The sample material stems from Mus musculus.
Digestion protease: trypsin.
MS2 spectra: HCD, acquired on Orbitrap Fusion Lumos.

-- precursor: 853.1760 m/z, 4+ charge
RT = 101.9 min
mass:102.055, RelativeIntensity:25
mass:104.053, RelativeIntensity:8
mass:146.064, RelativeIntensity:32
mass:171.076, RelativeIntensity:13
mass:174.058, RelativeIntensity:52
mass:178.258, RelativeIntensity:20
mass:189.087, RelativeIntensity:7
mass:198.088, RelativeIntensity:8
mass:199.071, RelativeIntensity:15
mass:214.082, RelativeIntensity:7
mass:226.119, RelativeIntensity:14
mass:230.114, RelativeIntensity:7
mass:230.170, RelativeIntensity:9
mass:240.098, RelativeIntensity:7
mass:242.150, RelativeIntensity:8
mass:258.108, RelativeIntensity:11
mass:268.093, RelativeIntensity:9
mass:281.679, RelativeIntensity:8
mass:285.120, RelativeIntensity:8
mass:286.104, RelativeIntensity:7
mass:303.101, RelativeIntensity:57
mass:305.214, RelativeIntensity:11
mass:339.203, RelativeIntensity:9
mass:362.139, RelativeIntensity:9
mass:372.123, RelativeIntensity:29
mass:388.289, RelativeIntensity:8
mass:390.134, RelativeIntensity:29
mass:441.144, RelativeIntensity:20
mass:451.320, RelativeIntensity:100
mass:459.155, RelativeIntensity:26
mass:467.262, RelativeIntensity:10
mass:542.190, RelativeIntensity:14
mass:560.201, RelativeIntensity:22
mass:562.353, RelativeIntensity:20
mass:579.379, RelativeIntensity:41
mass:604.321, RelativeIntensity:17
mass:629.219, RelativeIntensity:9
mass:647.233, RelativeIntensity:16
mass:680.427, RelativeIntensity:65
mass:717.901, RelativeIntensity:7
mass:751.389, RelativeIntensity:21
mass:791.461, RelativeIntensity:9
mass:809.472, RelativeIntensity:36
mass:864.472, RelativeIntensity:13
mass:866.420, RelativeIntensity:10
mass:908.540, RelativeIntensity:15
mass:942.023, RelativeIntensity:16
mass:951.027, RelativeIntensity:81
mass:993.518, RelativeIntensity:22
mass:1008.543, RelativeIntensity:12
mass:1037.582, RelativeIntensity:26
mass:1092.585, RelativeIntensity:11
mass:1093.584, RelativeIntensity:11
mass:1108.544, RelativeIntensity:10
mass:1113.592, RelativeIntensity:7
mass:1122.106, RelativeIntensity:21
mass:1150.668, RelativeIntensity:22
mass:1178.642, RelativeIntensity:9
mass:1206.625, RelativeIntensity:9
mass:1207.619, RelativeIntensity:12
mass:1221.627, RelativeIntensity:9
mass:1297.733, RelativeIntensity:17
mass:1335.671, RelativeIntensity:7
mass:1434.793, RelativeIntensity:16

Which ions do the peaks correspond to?
102.055 → immonium E
104.053 → immonium M
146.064 → a1
171.076 → int ST-H2O
174.058 → b1
189.087 → int ST
226.119 → int PQ
230.114 → int TQ
242.150 → int QL
281.679 → y2-NH3++
303.101 → b2
305.214 → intact tag
339.203 → int PQL
362.139 → a3
372.123 → b3-H2O
390.134 → b3
451.320 → y1
459.155 → b4-H2O
467.262 → int PQLQ
560.201 → b5-H2O
562.353 → y2-NH3
579.379 → y2
604.321 → int PQLQH
647.233 → b6-H2O
680.427 → y3
717.901 → y9++
751.389 → int PQLQHF
791.461 → y4-H2O
809.472 → y4
908.540 → y5
942.023 → y13-H2O++
951.027 → y13++
1008.543 → y14++
1037.582 → y6
1093.584 → y16++
1113.592 → y17-NH3++
1122.106 → y17++
1150.668 → y7
1178.642 → y18++
1297.733 → y8
1434.793 → y9

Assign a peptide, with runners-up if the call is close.
(+42.01)-MESSTSSSGSALGAVDPQLQHFIEVETQK(+304.21)
Probability correct: 0.99

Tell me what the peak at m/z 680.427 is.
Assignment for m/z 680.427: y3, i.e. the last 3 residues (TQK), charge 1+.

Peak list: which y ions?
y1, y2, y3, y4, y5, y6, y7, y8, y9, y13, y14, y16, y17 and y18.

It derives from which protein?
Mitochondrial import inner membrane translocase subunit Tim8 A (Timm8a1, Q9WVA2), residues 1 to 29.